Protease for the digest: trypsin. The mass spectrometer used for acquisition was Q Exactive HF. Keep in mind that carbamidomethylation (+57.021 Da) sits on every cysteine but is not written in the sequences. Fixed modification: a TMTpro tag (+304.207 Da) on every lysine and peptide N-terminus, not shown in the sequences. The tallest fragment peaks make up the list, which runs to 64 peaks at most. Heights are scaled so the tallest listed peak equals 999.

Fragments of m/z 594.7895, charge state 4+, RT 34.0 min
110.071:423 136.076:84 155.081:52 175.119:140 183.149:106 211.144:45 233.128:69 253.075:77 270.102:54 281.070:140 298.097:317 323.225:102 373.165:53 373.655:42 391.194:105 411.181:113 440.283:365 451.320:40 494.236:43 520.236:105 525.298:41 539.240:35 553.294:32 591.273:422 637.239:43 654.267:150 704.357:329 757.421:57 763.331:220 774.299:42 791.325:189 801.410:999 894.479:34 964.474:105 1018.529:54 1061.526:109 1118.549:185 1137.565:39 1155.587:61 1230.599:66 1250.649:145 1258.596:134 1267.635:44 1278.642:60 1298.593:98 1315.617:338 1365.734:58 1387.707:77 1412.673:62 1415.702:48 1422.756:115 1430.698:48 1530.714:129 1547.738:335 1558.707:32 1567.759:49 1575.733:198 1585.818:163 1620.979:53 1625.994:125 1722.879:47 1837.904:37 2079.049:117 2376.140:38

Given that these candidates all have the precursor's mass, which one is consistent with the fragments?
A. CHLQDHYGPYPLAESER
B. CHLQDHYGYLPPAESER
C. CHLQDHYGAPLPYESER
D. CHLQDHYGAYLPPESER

Select A (CHLQDHYGPYPLAESER). Matched ions (b and y): 13 for A, 8 for B, 7 for C and 7 for D.

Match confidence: 99%
Assignments: immonium H at 110.07, immonium Y at 136.08, int GP at 155.08, y1 at 175.12, int PL-CO at 183.15, int PL at 211.14, y3 at 391.19, int HLQD at 494.24, y4 at 520.24, y5 at 591.27, y6 at 704.36, y7 at 801.41, y8 at 964.47, y9 at 1061.53, y10 at 1118.55, a7 at 1230.60, b7 at 1258.60, b8-NH3 at 1298.59, b8 at 1315.62, b9 at 1412.67, a10 at 1547.74, b10-NH3 at 1558.71, b10 at 1575.73, p at 2376.14